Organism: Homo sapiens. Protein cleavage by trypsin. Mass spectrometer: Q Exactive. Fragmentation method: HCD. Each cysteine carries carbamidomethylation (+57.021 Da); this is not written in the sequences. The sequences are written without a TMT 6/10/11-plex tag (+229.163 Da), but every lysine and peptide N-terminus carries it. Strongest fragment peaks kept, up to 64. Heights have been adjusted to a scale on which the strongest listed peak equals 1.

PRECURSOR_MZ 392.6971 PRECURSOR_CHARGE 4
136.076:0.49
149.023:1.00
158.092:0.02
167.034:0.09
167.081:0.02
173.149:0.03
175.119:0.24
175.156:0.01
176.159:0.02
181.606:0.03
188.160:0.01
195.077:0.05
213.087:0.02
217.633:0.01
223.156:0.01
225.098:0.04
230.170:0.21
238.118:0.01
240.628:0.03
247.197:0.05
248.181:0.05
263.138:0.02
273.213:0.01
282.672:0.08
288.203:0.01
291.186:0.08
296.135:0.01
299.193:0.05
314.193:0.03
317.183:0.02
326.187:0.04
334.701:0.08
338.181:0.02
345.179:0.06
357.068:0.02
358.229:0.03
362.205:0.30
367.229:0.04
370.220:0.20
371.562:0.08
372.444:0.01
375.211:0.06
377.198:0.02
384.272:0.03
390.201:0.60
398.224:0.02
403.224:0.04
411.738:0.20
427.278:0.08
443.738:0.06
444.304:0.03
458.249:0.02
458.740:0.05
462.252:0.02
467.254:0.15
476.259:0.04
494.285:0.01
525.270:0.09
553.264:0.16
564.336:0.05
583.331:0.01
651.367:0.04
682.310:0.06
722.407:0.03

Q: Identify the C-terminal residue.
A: Arginine (R)

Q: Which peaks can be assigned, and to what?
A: imm. Y at 136.08, y(1)-17 at 158.09, y(1) at 175.12, int. SH at 225.10, cleaved tag at 230.17, y(4)-17^2+ at 282.67, y(4)^2+ at 291.19, int. ASH at 296.14, y(2)-17 at 314.19, y(5)-17^2+ at 326.19, y(5)^2+ at 334.70, int. SHL at 338.18, a(1) at 362.21, y(6)^2+ at 370.22, b(1) at 390.20, y(7)-64^2+ at 411.74, y(3)-17 at 427.28, y(7)^2+ at 443.74, y(3) at 444.30, int. SHLR at 494.29, a(2) at 525.27, b(2) at 553.26, y(4)-17 at 564.34, y(5)-17 at 651.37, b(3) at 682.31, y(6)-17 at 722.41

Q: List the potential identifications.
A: CYEM(ox)ASHLRR
Conf.: secure

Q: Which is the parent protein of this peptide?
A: Profilin-1 (PFN1, P07737), residues 128 to 137.